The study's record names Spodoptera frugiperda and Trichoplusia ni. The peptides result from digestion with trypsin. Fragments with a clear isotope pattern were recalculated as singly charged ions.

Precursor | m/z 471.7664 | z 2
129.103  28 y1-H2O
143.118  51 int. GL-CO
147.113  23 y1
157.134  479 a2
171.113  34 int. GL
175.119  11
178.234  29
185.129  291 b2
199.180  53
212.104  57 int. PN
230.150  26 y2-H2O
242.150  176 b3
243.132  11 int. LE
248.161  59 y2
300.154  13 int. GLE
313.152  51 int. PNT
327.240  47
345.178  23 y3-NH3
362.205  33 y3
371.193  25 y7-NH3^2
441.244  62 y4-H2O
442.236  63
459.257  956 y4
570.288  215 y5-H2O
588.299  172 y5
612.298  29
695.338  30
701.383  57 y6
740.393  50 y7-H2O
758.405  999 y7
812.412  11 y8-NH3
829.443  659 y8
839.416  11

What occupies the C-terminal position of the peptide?
It is lysine (K).

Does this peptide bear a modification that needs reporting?
Nope.

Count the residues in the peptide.
9 residues in total.

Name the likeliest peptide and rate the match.
LAGLEPNTK
Assignment confidence: very strong
Could also be: none found

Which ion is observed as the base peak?
At m/z 758.405: y7, corresponding to the last 7 residues (GLEPNTK), charge 1+.